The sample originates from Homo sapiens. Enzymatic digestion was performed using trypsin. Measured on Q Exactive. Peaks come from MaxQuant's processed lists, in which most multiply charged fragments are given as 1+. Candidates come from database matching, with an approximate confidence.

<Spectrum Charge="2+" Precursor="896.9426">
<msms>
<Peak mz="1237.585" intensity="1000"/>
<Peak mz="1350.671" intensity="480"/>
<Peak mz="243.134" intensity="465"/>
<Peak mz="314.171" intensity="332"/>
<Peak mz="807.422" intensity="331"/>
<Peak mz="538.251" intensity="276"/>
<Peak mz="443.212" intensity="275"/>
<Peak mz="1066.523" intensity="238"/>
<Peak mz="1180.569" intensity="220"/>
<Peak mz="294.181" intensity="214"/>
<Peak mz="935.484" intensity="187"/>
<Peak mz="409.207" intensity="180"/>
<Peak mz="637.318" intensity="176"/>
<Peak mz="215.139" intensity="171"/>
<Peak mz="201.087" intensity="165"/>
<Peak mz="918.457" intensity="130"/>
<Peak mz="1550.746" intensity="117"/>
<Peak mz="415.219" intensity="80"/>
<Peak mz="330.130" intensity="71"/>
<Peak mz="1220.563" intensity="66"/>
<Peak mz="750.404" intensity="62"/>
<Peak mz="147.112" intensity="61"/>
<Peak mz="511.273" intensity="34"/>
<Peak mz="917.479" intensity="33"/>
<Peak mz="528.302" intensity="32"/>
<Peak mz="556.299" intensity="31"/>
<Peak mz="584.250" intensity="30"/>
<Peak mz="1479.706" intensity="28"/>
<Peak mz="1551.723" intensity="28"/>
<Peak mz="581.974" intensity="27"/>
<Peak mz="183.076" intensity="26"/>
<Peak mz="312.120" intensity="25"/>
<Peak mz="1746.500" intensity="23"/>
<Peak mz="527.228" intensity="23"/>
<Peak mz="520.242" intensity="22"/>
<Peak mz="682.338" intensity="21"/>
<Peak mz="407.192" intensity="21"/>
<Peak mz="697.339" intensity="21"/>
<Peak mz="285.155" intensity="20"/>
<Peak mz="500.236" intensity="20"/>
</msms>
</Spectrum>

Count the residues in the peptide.
The peptide is 16 residues long.

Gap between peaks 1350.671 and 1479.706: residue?
Taking the difference yields 129.035, in agreement with glutamate (E), residue mass 129.043.

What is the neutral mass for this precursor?
The neutral mass is 1791.871 Da, from (m/z − 1.00728) × 2.

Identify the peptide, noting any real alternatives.
LEAELGNMQGLVEDFK (99%)

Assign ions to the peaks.
147.112 is y1, 183.076 is internal EA-H2O, 201.087 is internal EA, 215.139 is a2, 243.134 is b2, 285.155 is internal LGN, 294.181 is y2, 312.120 is internal EAE-H2O, 314.171 is b3, 330.130 is internal EAE, 409.207 is y3, 415.219 is a4, 443.212 is b4, 520.242 is y4-H2O, 528.302 is a5, 538.251 is y4, 556.299 is b5, 637.318 is y5, 750.404 is y6, 807.422 is y7, 917.479 is y8-H2O, 918.457 is y8-NH3, 935.484 is y8, 1066.523 is y9, 1180.569 is y10, 1220.563 is y11-NH3, 1237.585 is y11, 1350.671 is y12, 1479.706 is y13, 1550.746 is y14

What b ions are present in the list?
b2, b3, b4 and b5.

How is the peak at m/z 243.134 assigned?
The peak at m/z 243.134 belongs to b2, i.e. the first 2 residues (LE), charge 1+.

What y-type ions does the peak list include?
y1, y2, y3, y4, y5, y6, y7, y8, y9, y10, y11, y12, y13 and y14.

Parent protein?
Keratin, type II cytoskeletal 8 (KRT8, P05787), residues 161 to 176.